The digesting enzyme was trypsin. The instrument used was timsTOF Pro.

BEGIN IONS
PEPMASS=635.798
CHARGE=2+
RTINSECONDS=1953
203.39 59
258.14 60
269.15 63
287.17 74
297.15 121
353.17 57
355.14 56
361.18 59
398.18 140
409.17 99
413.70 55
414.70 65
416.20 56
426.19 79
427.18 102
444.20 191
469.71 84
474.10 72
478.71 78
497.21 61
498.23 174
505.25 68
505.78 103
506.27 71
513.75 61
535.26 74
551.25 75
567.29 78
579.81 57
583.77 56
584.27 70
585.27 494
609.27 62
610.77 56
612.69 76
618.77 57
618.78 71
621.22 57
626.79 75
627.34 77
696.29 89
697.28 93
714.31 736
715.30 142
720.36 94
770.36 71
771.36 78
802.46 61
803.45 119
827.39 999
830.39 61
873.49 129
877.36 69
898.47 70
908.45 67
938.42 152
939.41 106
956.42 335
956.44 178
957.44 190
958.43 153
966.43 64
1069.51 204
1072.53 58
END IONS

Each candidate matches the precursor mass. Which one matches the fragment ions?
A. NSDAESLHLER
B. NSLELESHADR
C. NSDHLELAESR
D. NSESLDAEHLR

Choice B, NSLELESHADR.

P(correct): 0.99
Peak annotations:
m/z 287.17: a(3)
m/z 297.15: b(3)-18
m/z 361.18: y(3)
m/z 426.19: b(4)-18
m/z 427.18: b(4)-17
m/z 444.20: b(4)
m/z 469.71: y(8)-18^2
m/z 478.71: y(8)^2
m/z 498.23: y(4)
m/z 535.26: y(9)^2
m/z 585.27: y(5)
m/z 626.79: p-18^2
m/z 696.29: y(6)-18
m/z 697.28: y(6)-17
m/z 714.31: y(6)
m/z 827.39: y(7)
m/z 938.42: y(8)-18
m/z 939.41: y(8)-17
m/z 956.44: y(8)
m/z 957.44: y(8) isotope
m/z 1069.51: y(9)